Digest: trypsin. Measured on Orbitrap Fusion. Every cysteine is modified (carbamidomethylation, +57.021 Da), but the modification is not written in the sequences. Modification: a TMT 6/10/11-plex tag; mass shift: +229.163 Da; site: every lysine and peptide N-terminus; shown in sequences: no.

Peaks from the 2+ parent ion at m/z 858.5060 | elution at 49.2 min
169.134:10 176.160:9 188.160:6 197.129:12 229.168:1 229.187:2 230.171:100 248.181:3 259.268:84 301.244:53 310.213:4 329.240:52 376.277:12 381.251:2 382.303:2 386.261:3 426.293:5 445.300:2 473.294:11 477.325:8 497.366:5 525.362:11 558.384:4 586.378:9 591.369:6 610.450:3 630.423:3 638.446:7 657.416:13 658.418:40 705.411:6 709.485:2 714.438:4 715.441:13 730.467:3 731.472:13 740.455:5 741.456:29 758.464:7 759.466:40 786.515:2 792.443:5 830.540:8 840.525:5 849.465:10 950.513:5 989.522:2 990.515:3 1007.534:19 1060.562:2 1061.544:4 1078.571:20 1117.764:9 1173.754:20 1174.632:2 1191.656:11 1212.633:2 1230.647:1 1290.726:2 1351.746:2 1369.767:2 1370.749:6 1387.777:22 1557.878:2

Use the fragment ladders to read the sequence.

The precursor ion at m/z 858.5060 carries charge 2+, so its neutral mass is 1714.997 Da.

y ions read from the C-terminal end; the starting point is water plus a proton (19.018):
y1 376.277: +357.259 = K(+229.16)
y2 477.325: +101.048 = T
y3 591.369: +114.044 = N
y4 705.411: +114.042 = N
y5 792.443: +87.032 = S
y6 849.465: +57.022 = G
y7 950.513: +101.048 = T
y8 1007.534: +57.021 = G
y9 1078.571: +71.037 = A
y10 1191.656: +113.085 = L/I
y11 1290.726: +99.070 = V
y12 1387.777: +97.051 = P
Spacing between the final y ion and MH+: 328.23 = V with the terminal +229.16

b ions read from the N-terminal end; the starting point is a proton (1.007):
b1 329.240: +328.233 = V with the terminal +229.16
b2 426.293: +97.053 = P
b3 525.362: +99.069 = V
b4 638.446: +113.084 = L/I
b5 709.485: +71.039 = A

matched_peptide = VPVIAGTGSNNTK; calculated_mass = 1714.998 Da. Telling L from I takes more than these masses.

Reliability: near certain, 99%
Peak assignments: y1 376.277 | y2 477.325 | y3 591.369 | y4 705.411 | y5 792.443 | y6 849.465 | y7 950.513 | y8 1007.534 | y9 1078.571 | y10 1191.656 | y11 1290.726 | y12 1387.777 | b1 329.240 | b2 426.293 | b3 525.362 | b4 638.446 | b5 709.485 | y8-H2O 989.522 | y8-NH3 990.515 | y9-H2O 1060.562 | y9-NH3 1061.544 | y10-NH3 1174.632 | y12-H2O 1369.767 | y12-NH3 1370.749 | a1 301.244 | a3 497.366 | a4 610.450 | internal PVI 310.213 | internal PVIA 381.251 | cleaved tag 230.171